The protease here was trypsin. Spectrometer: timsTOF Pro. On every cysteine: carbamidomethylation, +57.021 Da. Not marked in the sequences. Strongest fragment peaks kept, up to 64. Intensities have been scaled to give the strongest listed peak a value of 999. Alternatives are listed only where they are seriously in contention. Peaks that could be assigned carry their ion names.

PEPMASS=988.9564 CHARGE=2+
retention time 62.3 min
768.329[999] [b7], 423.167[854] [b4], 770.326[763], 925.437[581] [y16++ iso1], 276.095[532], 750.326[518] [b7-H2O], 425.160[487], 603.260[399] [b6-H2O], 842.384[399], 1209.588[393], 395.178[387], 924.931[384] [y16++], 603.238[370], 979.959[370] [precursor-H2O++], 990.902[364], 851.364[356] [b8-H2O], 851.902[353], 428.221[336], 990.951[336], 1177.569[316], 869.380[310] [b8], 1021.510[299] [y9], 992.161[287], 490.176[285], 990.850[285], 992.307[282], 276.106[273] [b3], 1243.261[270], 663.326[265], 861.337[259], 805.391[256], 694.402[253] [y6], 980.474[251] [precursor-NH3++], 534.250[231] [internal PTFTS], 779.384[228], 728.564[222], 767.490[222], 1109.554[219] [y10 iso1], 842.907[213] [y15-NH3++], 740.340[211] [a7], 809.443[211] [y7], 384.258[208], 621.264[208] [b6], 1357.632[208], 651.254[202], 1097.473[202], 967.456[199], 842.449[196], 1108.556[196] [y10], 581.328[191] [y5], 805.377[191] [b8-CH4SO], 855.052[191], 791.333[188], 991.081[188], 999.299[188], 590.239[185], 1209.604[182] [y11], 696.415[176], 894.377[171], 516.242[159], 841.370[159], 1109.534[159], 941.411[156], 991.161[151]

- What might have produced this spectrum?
  GAM(ox)FPTFTSPDDLYTGIK
Certainty: almost certain